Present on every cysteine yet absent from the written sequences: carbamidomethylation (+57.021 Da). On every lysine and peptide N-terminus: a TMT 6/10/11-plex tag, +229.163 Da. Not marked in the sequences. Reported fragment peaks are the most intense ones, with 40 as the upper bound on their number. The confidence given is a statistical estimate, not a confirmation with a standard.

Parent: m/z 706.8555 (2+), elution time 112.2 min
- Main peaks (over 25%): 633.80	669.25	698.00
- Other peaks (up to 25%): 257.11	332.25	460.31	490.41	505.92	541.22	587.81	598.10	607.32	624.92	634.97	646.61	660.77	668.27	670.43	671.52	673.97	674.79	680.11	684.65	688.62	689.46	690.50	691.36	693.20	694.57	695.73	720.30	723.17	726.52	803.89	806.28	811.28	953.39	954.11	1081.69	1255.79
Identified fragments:
ion	m/z
y4	332.25
y6	460.31
y7	607.32
b4	693.20
prec-18^2	698.00
y8	720.30
b5	806.28
b6	953.39
b8	1081.69
Candidate peptides:
1. GQDYLFGANAAG - very likely
Mods: only the fixed ones | Elemental formula: C60[13C]4H94N15[15N]O20 | Calculated monoisotopic mass: 1411.6935 Da | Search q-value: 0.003 | Residues whose order the peaks leave open: G1-Y4, G7-A8, N9-G12

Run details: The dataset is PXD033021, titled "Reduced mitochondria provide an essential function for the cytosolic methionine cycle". Sample from Paratrimastix pyriformis. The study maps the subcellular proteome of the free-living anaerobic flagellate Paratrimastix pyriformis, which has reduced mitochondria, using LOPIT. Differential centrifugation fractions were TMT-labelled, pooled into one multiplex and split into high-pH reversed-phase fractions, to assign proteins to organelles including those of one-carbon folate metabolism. Proteolysis: trypsin. The spectra come from Orbitrap Fusion, and fragmentation was by CID. Fragment masses are of low resolution, good to about 0.5 m/z.